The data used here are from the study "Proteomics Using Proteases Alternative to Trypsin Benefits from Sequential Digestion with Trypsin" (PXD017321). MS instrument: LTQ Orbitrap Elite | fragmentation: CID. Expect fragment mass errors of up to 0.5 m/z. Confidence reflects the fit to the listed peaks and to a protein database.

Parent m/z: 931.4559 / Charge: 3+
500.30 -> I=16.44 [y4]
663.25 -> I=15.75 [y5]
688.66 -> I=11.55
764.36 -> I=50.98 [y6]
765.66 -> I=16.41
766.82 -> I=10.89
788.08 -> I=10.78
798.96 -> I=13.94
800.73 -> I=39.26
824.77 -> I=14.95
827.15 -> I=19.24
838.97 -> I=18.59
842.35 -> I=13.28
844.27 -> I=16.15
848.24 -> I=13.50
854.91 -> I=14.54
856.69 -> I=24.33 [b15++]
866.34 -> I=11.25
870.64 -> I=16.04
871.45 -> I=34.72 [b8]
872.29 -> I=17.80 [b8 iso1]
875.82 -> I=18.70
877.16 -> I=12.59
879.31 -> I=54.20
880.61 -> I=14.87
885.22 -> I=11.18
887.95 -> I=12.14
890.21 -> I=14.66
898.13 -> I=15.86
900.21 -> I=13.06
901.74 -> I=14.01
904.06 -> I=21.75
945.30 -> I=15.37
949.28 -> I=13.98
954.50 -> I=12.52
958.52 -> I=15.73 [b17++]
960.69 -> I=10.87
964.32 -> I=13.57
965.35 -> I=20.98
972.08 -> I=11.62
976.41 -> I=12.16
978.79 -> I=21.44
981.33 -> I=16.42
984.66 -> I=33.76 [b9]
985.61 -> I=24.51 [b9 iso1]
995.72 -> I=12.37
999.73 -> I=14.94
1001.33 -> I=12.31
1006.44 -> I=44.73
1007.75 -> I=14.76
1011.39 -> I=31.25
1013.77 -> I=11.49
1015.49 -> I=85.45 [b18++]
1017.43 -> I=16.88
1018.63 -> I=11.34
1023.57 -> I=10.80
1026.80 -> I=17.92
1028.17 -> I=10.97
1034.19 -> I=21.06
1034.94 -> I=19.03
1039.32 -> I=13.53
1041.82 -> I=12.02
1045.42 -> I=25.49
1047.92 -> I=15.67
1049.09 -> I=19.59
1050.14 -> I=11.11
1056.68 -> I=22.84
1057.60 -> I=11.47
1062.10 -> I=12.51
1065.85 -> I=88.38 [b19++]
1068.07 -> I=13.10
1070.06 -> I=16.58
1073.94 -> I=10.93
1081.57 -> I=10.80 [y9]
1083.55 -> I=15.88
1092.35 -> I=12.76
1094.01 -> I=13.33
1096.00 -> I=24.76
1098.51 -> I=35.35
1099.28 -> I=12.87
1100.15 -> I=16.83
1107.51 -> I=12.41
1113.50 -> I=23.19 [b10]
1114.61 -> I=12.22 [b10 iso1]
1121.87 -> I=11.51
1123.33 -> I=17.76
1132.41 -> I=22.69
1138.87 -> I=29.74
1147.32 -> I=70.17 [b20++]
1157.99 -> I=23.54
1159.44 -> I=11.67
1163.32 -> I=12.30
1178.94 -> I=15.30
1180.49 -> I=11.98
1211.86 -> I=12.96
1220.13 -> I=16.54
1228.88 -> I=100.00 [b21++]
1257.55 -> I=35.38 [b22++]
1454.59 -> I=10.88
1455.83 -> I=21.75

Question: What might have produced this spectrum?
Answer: DSRTQVLALENNIKEFGLTYYGM[Oxidation]N - high, 99%

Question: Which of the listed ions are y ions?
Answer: y4, y5, y6 and y9.

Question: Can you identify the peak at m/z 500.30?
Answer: The m/z 500.30 peak is y4, meaning the last 4 residues (YGMN), charge 1+.